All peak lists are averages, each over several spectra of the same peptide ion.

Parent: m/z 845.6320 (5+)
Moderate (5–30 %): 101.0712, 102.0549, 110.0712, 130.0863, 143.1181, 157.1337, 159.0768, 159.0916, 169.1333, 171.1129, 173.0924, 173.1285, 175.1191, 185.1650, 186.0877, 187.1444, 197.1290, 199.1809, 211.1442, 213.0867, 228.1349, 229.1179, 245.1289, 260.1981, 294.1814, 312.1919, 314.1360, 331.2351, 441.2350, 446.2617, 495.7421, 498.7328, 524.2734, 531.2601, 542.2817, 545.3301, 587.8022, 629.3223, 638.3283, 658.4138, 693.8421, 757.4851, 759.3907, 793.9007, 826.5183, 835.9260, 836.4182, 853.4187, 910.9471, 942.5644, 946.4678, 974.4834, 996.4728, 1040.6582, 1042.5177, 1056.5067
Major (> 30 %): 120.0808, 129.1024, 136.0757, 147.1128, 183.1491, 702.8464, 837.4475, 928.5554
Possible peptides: {"RISEETHHALTELSTN(deam)AGYPITETLSGSGDLGQVLVDAIK": 0.90}
Modifications: deamidation on N16 | Calculated mass: 4223.1234 Da | Explained intensity: 62% | Bonds covered: 18 of 39 | Source protein: Universal stress protein A (uspA, P0AED0) | Residues: 61-100 | Order not fixed by the main ion series: R1-H7, S14-N16, G18-Y19, P20-L31, G32-Q33
What each peak is: 101.0712 [Imm-Q], 102.0549 [Imm-E], 110.0712 [Imm-H], 129.1024 [y1-H2O], 130.0863 [y1-NH3], 136.0757 [Imm-Y], 143.1181 [internal LG-CO], 147.1128 [y1], 171.1129 [internal LG], 183.1491 [internal PI-CO], 186.0877 [internal GQ], 211.1442 [internal PI], 228.1349 [internal QV], 229.1179 [internal DL], 260.1981 [y2], 294.1814 [internal PIT-H2O], 312.1919 [internal PIT], 331.2351 [y3], 441.2350 [internal PITE], 446.2617 [y4], 495.7421 [b8++], 531.2601 [b9++], 542.2817 [internal PITET], 545.3301 [y5], 587.8022 [b10++], 629.3223 [b11-H2O++], 638.3283 [b11++], 658.4138 [y6], 693.8421 [b12-H2O++], 702.8464 [b12++], 757.4851 [y7], 759.3907 [b13++], 793.9007 [b14-H2O++], 853.4187 [b7], 910.9471 [b16++], 942.5644 [y9], 946.4678 [b17++], 1056.5067 [b19++]

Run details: Source organism: Escherichia coli. Dissociation method: HCD.